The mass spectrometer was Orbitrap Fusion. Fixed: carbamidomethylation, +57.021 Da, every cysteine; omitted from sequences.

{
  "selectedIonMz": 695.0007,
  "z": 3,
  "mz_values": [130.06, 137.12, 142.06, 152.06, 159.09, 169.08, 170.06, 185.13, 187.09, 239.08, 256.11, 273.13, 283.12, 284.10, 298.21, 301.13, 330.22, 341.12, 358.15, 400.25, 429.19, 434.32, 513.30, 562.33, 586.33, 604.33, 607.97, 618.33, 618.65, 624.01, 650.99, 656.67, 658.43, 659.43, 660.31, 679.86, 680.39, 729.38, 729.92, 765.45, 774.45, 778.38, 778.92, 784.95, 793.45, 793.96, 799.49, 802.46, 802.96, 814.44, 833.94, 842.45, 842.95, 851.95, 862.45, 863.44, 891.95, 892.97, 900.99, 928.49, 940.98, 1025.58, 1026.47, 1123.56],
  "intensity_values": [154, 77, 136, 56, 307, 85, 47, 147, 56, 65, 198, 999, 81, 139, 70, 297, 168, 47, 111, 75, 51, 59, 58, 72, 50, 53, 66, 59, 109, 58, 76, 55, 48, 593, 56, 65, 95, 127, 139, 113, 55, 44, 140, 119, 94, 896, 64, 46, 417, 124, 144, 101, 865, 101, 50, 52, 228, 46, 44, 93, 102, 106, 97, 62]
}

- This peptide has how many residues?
  17 residues long.

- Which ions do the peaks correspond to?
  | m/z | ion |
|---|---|
| 185.13 | y1 |
| 298.21 | y2 |
| 434.32 | y3 |
| 659.43 | y5 |
| 330.22 | y5^2+ |
| 1123.56 | y9 |
| 778.38 | y12^2+ |
| 301.13 | b2 |
| 358.15 | b3 |
| 429.19 | b4 |
| 799.49 | y7-98 |
| 400.25 | y7-98^2+ |
| 1025.58 | y9-98 |
| 513.30 | y9-98^2+ |
| 679.86 | y11-98^2+ |
| 729.38 | y12-98^2+ |
| 778.92 | y13-98^2+ |
| 814.44 | y14-98^2+ |
| 842.95 | y15-98^2+ |
| 283.12 | b2-18 |
| 284.10 | b2-17 |
| 341.12 | b3-17 |
| 862.45 | b8-98 |
| 273.13 | a2 |
| 159.09 | imm W |

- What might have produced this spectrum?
  NWGAVVR[+10.0083]S[+79.9663]PEGT[+79.9663]PQK[+8.0142]IR[+10.0083]
Confidence in the match: 99%

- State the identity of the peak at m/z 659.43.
  The peak at m/z 659.43 belongs to y5, i.e. the last 5 residues (PQKIR), charge 1+.

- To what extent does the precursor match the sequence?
  Expected m/z 695.0009; deviation -0.2 ppm.

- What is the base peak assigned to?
  m/z 273.13 is assigned as a2, that is, the first 2 residues (NW), charge 1+, minus CO.

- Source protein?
  Zinc finger C3HC-type protein 1 (ZC3HC1, Q86WB0), residues 17 to 33.